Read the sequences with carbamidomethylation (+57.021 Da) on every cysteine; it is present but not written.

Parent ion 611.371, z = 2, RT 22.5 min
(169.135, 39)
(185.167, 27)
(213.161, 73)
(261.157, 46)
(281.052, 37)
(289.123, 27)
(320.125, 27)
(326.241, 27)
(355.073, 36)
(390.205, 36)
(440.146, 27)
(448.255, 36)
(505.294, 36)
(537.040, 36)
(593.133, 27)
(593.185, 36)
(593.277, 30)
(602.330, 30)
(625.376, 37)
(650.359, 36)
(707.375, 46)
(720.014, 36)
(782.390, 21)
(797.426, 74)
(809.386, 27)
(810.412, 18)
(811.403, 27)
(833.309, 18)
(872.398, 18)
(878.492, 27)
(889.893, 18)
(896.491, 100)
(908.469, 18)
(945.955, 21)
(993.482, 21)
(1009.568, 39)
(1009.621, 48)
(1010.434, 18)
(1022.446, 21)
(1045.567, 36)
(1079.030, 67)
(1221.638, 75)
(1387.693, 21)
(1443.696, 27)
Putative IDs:
- IVIVGDILHSR (confidence 90%)
PTMs: none; Chemical formula: C55H96N16O15; Calculated monoisotopic mass: 1220.7241 Da; Bond coverage: 4 of 10; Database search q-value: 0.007; Neutral mass: 1220.727 Da; Residues whose order the peaks leave open: I1-V2, G5-D6, I7-R11
Assignments: 625.376 = y5, 797.426 = y7, 896.491 = y8, 1009.568 = y9, 505.294 = y9(2+), 213.161 = b2, 326.241 = b3, 390.205 = y7-18(2+), 878.492 = y8-18, 185.167 = a2

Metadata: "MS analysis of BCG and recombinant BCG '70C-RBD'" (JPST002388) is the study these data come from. Sample conditions: organism: Mycobacterium bovis BCG; medium: Sauton medium; extract: SDS-PAGE gel band, in-gel trypsin digest. Proteolysis: trypsin. Run on TripleTOF 5600.